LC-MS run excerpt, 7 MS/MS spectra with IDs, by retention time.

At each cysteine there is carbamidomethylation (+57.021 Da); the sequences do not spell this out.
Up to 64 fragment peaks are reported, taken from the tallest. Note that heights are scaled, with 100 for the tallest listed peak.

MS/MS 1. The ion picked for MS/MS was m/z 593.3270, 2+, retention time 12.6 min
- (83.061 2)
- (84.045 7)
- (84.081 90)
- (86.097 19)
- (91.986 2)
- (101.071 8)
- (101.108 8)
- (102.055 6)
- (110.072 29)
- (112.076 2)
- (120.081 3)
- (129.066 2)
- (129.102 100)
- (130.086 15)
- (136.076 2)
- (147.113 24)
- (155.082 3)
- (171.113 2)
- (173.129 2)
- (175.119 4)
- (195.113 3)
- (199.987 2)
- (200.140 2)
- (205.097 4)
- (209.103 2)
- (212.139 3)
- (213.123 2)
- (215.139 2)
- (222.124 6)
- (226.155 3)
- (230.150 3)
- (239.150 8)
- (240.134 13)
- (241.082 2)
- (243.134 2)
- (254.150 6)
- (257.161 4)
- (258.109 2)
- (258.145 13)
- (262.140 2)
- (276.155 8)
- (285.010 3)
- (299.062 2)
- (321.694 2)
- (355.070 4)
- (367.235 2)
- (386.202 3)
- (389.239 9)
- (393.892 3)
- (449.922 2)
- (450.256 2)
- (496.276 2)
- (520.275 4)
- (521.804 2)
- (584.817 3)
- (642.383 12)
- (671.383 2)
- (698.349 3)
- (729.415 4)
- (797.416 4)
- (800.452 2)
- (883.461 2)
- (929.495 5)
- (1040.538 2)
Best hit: KQEASPGVLEK (confidence 0.99)
Theoretical neutral mass: 1184.6401 Da
Matched intensity: 77%
Bonds covered: 8 of 10
Fragment annotation:
- (83.061 2) <unknown>
- (84.045 7) <immonium E-H2O>
- (84.081 90) <immonium K-NH3>
- (86.097 19) <immonium L/I>
- (91.986 2) <unknown>
- (101.071 8) <immonium Q>
- (101.108 8) <a1>
- (102.055 6) <immonium E>
- (110.072 29) <unknown>
- (112.076 2) <unknown>
- (120.081 3) <unknown>
- (129.066 2) <unknown>
- (129.102 100) <y1-H2O>
- (130.086 15) <y1-NH3>
- (136.076 2) <unknown>
- (147.113 24) <y1>
- (155.082 3) <unknown>
- (171.113 2) <unknown>
- (173.129 2) <unknown>
- (175.119 4) <unknown>
- (195.113 3) <unknown>
- (199.987 2) <unknown>
- (200.140 2) <unknown>
- (205.097 4) <unknown>
- (209.103 2) <unknown>
- (212.139 3) <unknown>
- (213.123 2) <unknown>
- (215.139 2) <unknown>
- (222.124 6) <unknown>
- (226.155 3) <unknown>
- (230.150 3) <unknown>
- (239.150 8) <b2-H2O>
- (240.134 13) <b2-NH3>
- (241.082 2) <unknown>
- (243.134 2) <unknown>
- (254.150 6) <int(PGV)>
- (257.161 4) <b2>
- (258.109 2) <unknown>
- (258.145 13) <y2-H2O>
- (262.140 2) <unknown>
- (276.155 8) <y2>
- (285.010 3) <unknown>
- (299.062 2) <unknown>
- (321.694 2) <y6 2+>
- (355.070 4) <unknown>
- (367.235 2) <int(PGVL)>
- (386.202 3) <b3>
- (389.239 9) <y3>
- (393.892 3) <unknown>
- (449.922 2) <unknown>
- (450.256 2) <unknown>
- (496.276 2) <int(PGVLE)>
- (520.275 4) <b10 2+>
- (521.804 2) <unknown>
- (584.817 3) <precursor-NH3 2+>
- (642.383 12) <y6>
- (671.383 2) <unknown>
- (698.349 3) <b7>
- (729.415 4) <y7>
- (797.416 4) <b8>
- (800.452 2) <y8>
- (883.461 2) <unknown>
- (929.495 5) <y9>
- (1040.538 2) <unknown>

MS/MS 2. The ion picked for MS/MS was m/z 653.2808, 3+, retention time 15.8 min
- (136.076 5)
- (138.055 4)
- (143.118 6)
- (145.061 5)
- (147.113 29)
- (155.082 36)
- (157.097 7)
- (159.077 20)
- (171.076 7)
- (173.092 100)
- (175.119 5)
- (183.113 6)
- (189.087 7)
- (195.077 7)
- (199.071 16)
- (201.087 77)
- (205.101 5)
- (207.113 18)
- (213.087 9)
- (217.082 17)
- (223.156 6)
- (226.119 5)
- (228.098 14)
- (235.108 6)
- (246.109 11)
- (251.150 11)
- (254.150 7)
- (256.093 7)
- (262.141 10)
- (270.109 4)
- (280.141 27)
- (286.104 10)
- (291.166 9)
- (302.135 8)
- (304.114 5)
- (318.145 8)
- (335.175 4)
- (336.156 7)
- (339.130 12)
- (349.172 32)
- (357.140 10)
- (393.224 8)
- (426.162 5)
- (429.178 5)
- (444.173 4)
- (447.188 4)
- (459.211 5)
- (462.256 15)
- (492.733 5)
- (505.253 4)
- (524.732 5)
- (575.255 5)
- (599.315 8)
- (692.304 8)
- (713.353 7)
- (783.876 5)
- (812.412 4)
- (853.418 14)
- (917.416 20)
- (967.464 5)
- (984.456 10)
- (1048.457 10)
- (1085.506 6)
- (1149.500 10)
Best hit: AETGSESFTMGM[+15.9949]NHLSDK (confidence 0.99)
Theoretical neutral mass: 1956.8193 Da
Matched intensity: 71%
Bonds covered: 12 of 17
Fragment annotation:
- (136.076 5) <unknown>
- (138.055 4) <unknown>
- (143.118 6) <unknown>
- (145.061 5) <int(GS)>
- (147.113 29) <y1>
- (155.082 36) <unknown>
- (157.097 7) <unknown>
- (159.077 20) <int(TG)>
- (171.076 7) <unknown>
- (173.092 100) <a2>
- (175.119 5) <unknown>
- (183.113 6) <unknown>
- (189.087 7) <int(SE-CO)>
- (195.077 7) <unknown>
- (199.071 16) <int(SE-H2O)>
- (201.087 77) <b2>
- (205.101 5) <unknown>
- (207.113 18) <int(SF-CO)>
- (213.087 9) <unknown>
- (217.082 17) <int(SE)>
- (223.156 6) <int(HL-CO)>
- (226.119 5) <unknown>
- (228.098 14) <int(TGS-H2O)>
- (235.108 6) <int(SF)>
- (246.109 11) <int(TGS)>
- (251.150 11) <int(HL)>
- (254.150 7) <unknown>
- (256.093 7) <unknown>
- (262.141 10) <y2>
- (270.109 4) <unknown>
- (280.141 27) <unknown>
- (286.104 10) <int(SES-H2O)>
- (291.166 9) <unknown>
- (302.135 8) <b3>
- (304.114 5) <int(SES)>
- (318.145 8) <int(SFT-H2O)>
- (335.175 4) <unknown>
- (336.156 7) <int(SFT)>
- (339.130 12) <unknown>
- (349.172 32) <y3>
- (357.140 10) <unknown>
- (393.224 8) <unknown>
- (426.162 5) <unknown>
- (429.178 5) <unknown>
- (444.173 4) <unknown>
- (447.188 4) <unknown>
- (459.211 5) <y8 2+>
- (462.256 15) <y4>
- (492.733 5) <y9-CH4SO 2+>
- (505.253 4) <unknown>
- (524.732 5) <y9 2+>
- (575.255 5) <y10 2+>
- (599.315 8) <y5>
- (692.304 8) <y12 2+>
- (713.353 7) <y6>
- (783.876 5) <unknown>
- (812.412 4) <unknown>
- (853.418 14) <y8-CH4SO>
- (917.416 20) <y8>
- (967.464 5) <unknown>
- (984.456 10) <y9-CH4SO>
- (1048.457 10) <y9>
- (1085.506 6) <y10-CH4SO>
- (1149.500 10) <y10>

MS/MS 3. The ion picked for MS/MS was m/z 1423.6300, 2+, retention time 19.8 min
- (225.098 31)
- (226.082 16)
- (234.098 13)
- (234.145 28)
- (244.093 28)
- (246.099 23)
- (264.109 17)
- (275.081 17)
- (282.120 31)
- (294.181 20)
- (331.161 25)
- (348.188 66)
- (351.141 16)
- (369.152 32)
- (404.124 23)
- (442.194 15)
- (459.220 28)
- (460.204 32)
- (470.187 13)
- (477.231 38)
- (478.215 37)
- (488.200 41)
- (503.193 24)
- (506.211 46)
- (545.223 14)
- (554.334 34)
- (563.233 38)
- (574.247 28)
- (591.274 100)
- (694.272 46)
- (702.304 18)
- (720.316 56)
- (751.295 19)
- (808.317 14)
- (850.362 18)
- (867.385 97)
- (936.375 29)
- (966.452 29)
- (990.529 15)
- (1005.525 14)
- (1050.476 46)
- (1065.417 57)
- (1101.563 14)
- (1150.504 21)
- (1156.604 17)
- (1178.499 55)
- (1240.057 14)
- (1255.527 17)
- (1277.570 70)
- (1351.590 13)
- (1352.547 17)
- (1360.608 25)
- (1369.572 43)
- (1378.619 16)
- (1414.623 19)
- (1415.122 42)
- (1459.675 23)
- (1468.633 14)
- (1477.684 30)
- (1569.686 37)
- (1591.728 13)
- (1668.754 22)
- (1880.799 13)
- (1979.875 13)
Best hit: GSHSHGMGGQEIVTVNCEVFENENSK (confidence 0.99)
Theoretical neutral mass: 2845.2396 Da
Matched intensity: 87%
Bonds covered: 22 of 25
Fragment annotation:
- (225.098 31) <int(SH)>
- (226.082 16) <int(EN-H2O)>
- (234.098 13) <unknown>
- (234.145 28) <y2>
- (244.093 28) <int(EN)>
- (246.099 23) <unknown>
- (264.109 17) <b3-H2O>
- (275.081 17) <int(NC)>
- (282.120 31) <b3>
- (294.181 20) <unknown>
- (331.161 25) <y3-NH3>
- (348.188 66) <y3>
- (351.141 16) <b4-H2O>
- (369.152 32) <b4>
- (404.124 23) <int(NCE)>
- (442.194 15) <unknown>
- (459.220 28) <y4-H2O>
- (460.204 32) <y4-NH3>
- (470.187 13) <unknown>
- (477.231 38) <y4>
- (478.215 37) <a5>
- (488.200 41) <b5-H2O>
- (503.193 24) <int(VNCE)>
- (506.211 46) <b5>
- (545.223 14) <b6-H2O>
- (554.334 34) <unknown>
- (563.233 38) <b6>
- (574.247 28) <y5-NH3>
- (591.274 100) <y5>
- (694.272 46) <b7>
- (702.304 18) <y6-H2O>
- (720.316 56) <y6>
- (751.295 19) <b8>
- (808.317 14) <b9>
- (850.362 18) <y7-NH3>
- (867.385 97) <y7>
- (936.375 29) <b10>
- (966.452 29) <y8>
- (990.529 15) <unknown>
- (1005.525 14) <unknown>
- (1050.476 46) <unknown>
- (1065.417 57) <b11>
- (1101.563 14) <unknown>
- (1150.504 21) <a12>
- (1156.604 17) <unknown>
- (1178.499 55) <b12>
- (1240.057 14) <unknown>
- (1255.527 17) <y10>
- (1277.570 70) <b13>
- (1351.590 13) <y24 2+>
- (1352.547 17) <y11-NH3>
- (1360.608 25) <b14-H2O>
- (1369.572 43) <y11>
- (1378.619 16) <b14>
- (1414.623 19) <precursor-H2O 2+>
- (1415.122 42) <precursor-NH3 2+>
- (1459.675 23) <b15-H2O>
- (1468.633 14) <y12>
- (1477.684 30) <b15>
- (1569.686 37) <y13>
- (1591.728 13) <b16>
- (1668.754 22) <y14>
- (1880.799 13) <b18>
- (1979.875 13) <b19>

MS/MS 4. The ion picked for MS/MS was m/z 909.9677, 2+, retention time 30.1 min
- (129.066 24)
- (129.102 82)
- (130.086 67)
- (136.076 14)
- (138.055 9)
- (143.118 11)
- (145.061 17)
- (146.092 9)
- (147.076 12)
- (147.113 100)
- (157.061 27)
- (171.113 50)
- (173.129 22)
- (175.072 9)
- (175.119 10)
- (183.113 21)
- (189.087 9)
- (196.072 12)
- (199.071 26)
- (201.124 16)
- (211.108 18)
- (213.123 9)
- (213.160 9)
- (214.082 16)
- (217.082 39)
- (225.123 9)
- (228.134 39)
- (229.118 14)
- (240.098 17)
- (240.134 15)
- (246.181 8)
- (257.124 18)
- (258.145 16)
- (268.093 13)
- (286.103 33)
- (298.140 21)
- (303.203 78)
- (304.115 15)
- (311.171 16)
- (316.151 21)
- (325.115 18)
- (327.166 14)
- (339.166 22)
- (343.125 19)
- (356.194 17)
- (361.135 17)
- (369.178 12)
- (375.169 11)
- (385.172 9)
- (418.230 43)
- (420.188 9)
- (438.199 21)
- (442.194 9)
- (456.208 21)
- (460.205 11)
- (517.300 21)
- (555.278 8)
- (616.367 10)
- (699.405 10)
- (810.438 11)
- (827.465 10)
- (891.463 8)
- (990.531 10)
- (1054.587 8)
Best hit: LGSSEVQQVQM[+15.9949]VVDGVK (confidence 0.99)
Theoretical neutral mass: 1817.9193 Da
Matched intensity: 55%
Bonds covered: 10 of 16
Fragment annotation:
- (129.066 24) <unknown>
- (129.102 82) <y1-H2O>
- (130.086 67) <y1-NH3>
- (136.076 14) <unknown>
- (138.055 9) <unknown>
- (143.118 11) <a2>
- (145.061 17) <unknown>
- (146.092 9) <unknown>
- (147.076 12) <unknown>
- (147.113 100) <y1>
- (157.061 27) <unknown>
- (171.113 50) <b2>
- (173.129 22) <unknown>
- (175.072 9) <unknown>
- (175.119 10) <unknown>
- (183.113 21) <unknown>
- (189.087 9) <unknown>
- (196.072 12) <unknown>
- (199.071 26) <unknown>
- (201.124 16) <unknown>
- (211.108 18) <unknown>
- (213.123 9) <unknown>
- (213.160 9) <unknown>
- (214.082 16) <unknown>
- (217.082 39) <unknown>
- (225.123 9) <unknown>
- (228.134 39) <unknown>
- (229.118 14) <unknown>
- (240.098 17) <unknown>
- (240.134 15) <b3-H2O>
- (246.181 8) <y2>
- (257.124 18) <unknown>
- (258.145 16) <b3>
- (268.093 13) <unknown>
- (286.103 33) <int(SSE-H2O)>
- (298.140 21) <int(SEV-H2O)>
- (303.203 78) <y3>
- (304.115 15) <int(SSE)>
- (311.171 16) <unknown>
- (316.151 21) <int(SEV)>
- (325.115 18) <unknown>
- (327.166 14) <b4-H2O>
- (339.166 22) <unknown>
- (343.125 19) <unknown>
- (356.194 17) <int(VQQ)>
- (361.135 17) <int(GSSE)>
- (369.178 12) <unknown>
- (375.169 11) <int(VQM[+15.9949])>
- (385.172 9) <unknown>
- (418.230 43) <y4>
- (420.188 9) <unknown>
- (438.199 21) <unknown>
- (442.194 9) <unknown>
- (456.208 21) <b5-H2O>
- (460.205 11) <unknown>
- (517.300 21) <y5>
- (555.278 8) <b6-H2O>
- (616.367 10) <y6>
- (699.405 10) <y7-CH4SO>
- (810.438 11) <unknown>
- (827.465 10) <y8-CH4SO>
- (891.463 8) <y8>
- (990.531 10) <y9>
- (1054.587 8) <y10-CH4SO>

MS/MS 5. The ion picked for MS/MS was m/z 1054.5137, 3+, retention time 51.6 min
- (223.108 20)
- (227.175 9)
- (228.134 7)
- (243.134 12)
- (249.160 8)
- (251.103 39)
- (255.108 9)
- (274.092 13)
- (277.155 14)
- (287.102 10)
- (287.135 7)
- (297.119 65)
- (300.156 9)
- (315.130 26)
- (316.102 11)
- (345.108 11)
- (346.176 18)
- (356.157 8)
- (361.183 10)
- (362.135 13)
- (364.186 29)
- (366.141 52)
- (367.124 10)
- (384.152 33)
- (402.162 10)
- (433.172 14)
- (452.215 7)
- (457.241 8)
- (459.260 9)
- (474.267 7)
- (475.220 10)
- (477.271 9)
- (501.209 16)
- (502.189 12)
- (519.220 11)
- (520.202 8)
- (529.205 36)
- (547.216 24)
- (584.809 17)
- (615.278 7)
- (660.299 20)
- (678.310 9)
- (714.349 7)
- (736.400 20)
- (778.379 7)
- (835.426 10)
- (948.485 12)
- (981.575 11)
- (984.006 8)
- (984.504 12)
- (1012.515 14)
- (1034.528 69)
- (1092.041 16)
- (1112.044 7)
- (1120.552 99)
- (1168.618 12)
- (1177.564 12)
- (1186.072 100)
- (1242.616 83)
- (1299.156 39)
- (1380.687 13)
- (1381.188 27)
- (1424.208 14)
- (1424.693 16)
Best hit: EGQSYLLMGDTANLIQSGDRFEYVLGER (confidence 0.99)
Theoretical neutral mass: 3160.5135 Da
Matched intensity: 75%
Bonds covered: 17 of 27
Fragment annotation:
- (223.108 20) <int(SY-CO)>
- (227.175 9) <int(LL)>
- (228.134 7) <int(NL)>
- (243.134 12) <unknown>
- (249.160 8) <int(YL-CO)>
- (251.103 39) <int(SY)>
- (255.108 9) <unknown>
- (274.092 13) <unknown>
- (277.155 14) <int(YL)>
- (287.102 10) <unknown>
- (287.135 7) <a3>
- (297.119 65) <b3-H2O>
- (300.156 9) <int(LGE)>
- (315.130 26) <b3>
- (316.102 11) <unknown>
- (345.108 11) <unknown>
- (346.176 18) <int(SYL-H2O)>
- (356.157 8) <unknown>
- (361.183 10) <y3>
- (362.135 13) <unknown>
- (364.186 29) <int(SYL)>
- (366.141 52) <unknown>
- (367.124 10) <unknown>
- (384.152 33) <b4-H2O>
- (402.162 10) <b4>
- (433.172 14) <unknown>
- (452.215 7) <unknown>
- (457.241 8) <y4-NH3>
- (459.260 9) <unknown>
- (474.267 7) <y4>
- (475.220 10) <unknown>
- (477.271 9) <int(SYLL)>
- (501.209 16) <unknown>
- (502.189 12) <unknown>
- (519.220 11) <unknown>
- (520.202 8) <unknown>
- (529.205 36) <unknown>
- (547.216 24) <b5-H2O>
- (584.809 17) <y9 2+>
- (615.278 7) <unknown>
- (660.299 20) <b6-H2O>
- (678.310 9) <b6>
- (714.349 7) <y12 2+>
- (736.400 20) <y6>
- (778.379 7) <y13 2+>
- (835.426 10) <unknown>
- (948.485 12) <y16 2+>
- (981.575 11) <unknown>
- (984.006 8) <y17 2+>
- (984.504 12) <y17 2+ M+1>
- (1012.515 14) <y8>
- (1034.528 69) <y18 2+>
- (1092.041 16) <y19 2+>
- (1112.044 7) <y20-NH3 2+>
- (1120.552 99) <y20 2+>
- (1168.618 12) <y9>
- (1177.564 12) <y21-NH3 2+>
- (1186.072 100) <y21 2+>
- (1242.616 83) <y22 2+>
- (1299.156 39) <y23 2+>
- (1380.687 13) <y24 2+>
- (1381.188 27) <y24 2+ M+1>
- (1424.208 14) <y25 2+>
- (1424.693 16) <unknown>

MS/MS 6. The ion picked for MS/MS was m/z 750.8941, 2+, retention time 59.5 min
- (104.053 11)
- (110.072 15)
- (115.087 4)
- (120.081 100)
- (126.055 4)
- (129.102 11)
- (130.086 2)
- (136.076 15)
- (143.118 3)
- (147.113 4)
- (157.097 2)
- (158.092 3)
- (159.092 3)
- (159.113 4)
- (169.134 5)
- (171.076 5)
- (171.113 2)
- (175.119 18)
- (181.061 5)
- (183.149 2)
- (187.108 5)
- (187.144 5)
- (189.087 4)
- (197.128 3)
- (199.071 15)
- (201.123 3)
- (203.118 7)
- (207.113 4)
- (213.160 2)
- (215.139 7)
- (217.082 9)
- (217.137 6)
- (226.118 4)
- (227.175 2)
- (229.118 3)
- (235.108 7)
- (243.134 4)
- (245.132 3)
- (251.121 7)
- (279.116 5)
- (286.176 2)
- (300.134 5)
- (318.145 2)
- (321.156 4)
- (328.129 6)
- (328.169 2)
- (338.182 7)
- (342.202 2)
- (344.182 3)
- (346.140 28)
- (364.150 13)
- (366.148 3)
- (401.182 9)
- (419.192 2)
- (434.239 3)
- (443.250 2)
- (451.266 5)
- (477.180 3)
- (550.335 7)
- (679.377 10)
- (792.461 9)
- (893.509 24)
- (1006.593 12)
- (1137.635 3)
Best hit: ESFMLTIEVLYR (confidence 0.99)
Theoretical neutral mass: 1499.7694 Da
Matched intensity: 76%
Bonds covered: 10 of 11
Fragment annotation:
- (104.053 11) <immonium M>
- (110.072 15) <unknown>
- (115.087 4) <unknown>
- (120.081 100) <immonium F>
- (126.055 4) <unknown>
- (129.102 11) <unknown>
- (130.086 2) <unknown>
- (136.076 15) <immonium Y>
- (143.118 3) <unknown>
- (147.113 4) <unknown>
- (157.097 2) <unknown>
- (158.092 3) <y1-NH3>
- (159.092 3) <unknown>
- (159.113 4) <unknown>
- (169.134 5) <unknown>
- (171.076 5) <unknown>
- (171.113 2) <unknown>
- (175.119 18) <y1>
- (181.061 5) <unknown>
- (183.149 2) <unknown>
- (187.108 5) <unknown>
- (187.144 5) <int(LT-CO)>
- (189.087 4) <a2>
- (197.128 3) <int(LT-H2O)>
- (199.071 15) <b2-H2O>
- (201.123 3) <int(EV-CO)>
- (203.118 7) <unknown>
- (207.113 4) <int(SF-CO)>
- (213.160 2) <int(VL)>
- (215.139 7) <int(LT)>
- (217.082 9) <b2>
- (217.137 6) <int(ML-CO)>
- (226.118 4) <unknown>
- (227.175 2) <unknown>
- (229.118 3) <int(EV)>
- (235.108 7) <int(SF)>
- (243.134 4) <int(IE)>
- (245.132 3) <int(ML)>
- (251.121 7) <int(FM-CO)>
- (279.116 5) <int(FM)>
- (286.176 2) <unknown>
- (300.134 5) <unknown>
- (318.145 2) <unknown>
- (321.156 4) <y2-NH3>
- (328.129 6) <unknown>
- (328.169 2) <unknown>
- (338.182 7) <y2>
- (342.202 2) <int(IEV)>
- (344.182 3) <int(TIE)>
- (346.140 28) <b3-H2O>
- (364.150 13) <b3>
- (366.148 3) <int(SFM)>
- (401.182 9) <unknown>
- (419.192 2) <unknown>
- (434.239 3) <y3-NH3>
- (443.250 2) <int(TIEV)>
- (451.266 5) <y3>
- (477.180 3) <b4-H2O>
- (550.335 7) <y4>
- (679.377 10) <y5>
- (792.461 9) <y6>
- (893.509 24) <y7>
- (1006.593 12) <y8>
- (1137.635 3) <y9>

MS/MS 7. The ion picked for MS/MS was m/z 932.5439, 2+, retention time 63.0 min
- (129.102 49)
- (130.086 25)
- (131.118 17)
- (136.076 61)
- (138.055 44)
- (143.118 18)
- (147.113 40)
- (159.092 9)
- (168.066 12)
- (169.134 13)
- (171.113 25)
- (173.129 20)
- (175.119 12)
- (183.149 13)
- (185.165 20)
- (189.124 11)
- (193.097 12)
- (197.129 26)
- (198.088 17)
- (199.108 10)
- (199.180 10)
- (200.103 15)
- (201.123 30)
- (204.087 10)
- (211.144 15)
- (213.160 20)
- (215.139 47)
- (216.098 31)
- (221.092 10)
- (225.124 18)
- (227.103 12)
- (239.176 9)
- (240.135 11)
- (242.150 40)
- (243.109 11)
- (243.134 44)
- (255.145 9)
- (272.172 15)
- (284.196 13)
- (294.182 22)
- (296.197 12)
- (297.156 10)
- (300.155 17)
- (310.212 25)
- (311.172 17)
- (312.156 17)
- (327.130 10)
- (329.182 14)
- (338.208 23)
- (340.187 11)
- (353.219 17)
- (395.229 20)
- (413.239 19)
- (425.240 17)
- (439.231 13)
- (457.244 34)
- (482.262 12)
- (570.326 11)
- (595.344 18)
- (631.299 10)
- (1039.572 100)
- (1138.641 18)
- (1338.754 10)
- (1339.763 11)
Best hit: ELLGLSLVPVLVAAGCPR (confidence 0.90)
Theoretical neutral mass: 1863.0652 Da
Matched intensity: 37%
Bonds covered: 8 of 17
Fragment annotation:
- (129.102 49) <unknown>
- (130.086 25) <unknown>
- (131.118 17) <unknown>
- (136.076 61) <unknown>
- (138.055 44) <unknown>
- (143.118 18) <unknown>
- (147.113 40) <unknown>
- (159.092 9) <unknown>
- (168.066 12) <unknown>
- (169.134 13) <unknown>
- (171.113 25) <unknown>
- (173.129 20) <unknown>
- (175.119 12) <y1>
- (183.149 13) <unknown>
- (185.165 20) <unknown>
- (189.124 11) <unknown>
- (193.097 12) <unknown>
- (197.129 26) <unknown>
- (198.088 17) <unknown>
- (199.108 10) <unknown>
- (199.180 10) <unknown>
- (200.103 15) <int(AAG)>
- (201.123 30) <unknown>
- (204.087 10) <unknown>
- (211.144 15) <unknown>
- (213.160 20) <unknown>
- (215.139 47) <a2>
- (216.098 31) <unknown>
- (221.092 10) <unknown>
- (225.124 18) <b2-H2O>
- (227.103 12) <unknown>
- (239.176 9) <unknown>
- (240.135 11) <unknown>
- (242.150 40) <int(VAA)>
- (243.109 11) <unknown>
- (243.134 44) <b2>
- (255.145 9) <y2-NH3>
- (272.172 15) <y2>
- (284.196 13) <int(LLG)>
- (294.182 22) <unknown>
- (296.197 12) <int(VPV)>
- (297.156 10) <unknown>
- (300.155 17) <unknown>
- (310.212 25) <int(LVP)>
- (311.172 17) <unknown>
- (312.156 17) <unknown>
- (327.130 10) <unknown>
- (329.182 14) <unknown>
- (338.208 23) <b3-H2O>
- (340.187 11) <unknown>
- (353.219 17) <unknown>
- (395.229 20) <b4-H2O>
- (413.239 19) <b4>
- (425.240 17) <unknown>
- (439.231 13) <unknown>
- (457.244 34) <unknown>
- (482.262 12) <unknown>
- (570.326 11) <unknown>
- (595.344 18) <b6-H2O>
- (631.299 10) <y6>
- (1039.572 100) <y10>
- (1138.641 18) <y11>
- (1338.754 10) <y13>
- (1339.763 11) <y13 M+1>

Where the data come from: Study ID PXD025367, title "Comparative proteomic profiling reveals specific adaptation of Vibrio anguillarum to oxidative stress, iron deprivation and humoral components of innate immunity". Experimental condition: organism: Vibrio anguillarum. For digestion, trypsin was used. Recorded with HCD fragmentation (instrument: Q Exactive).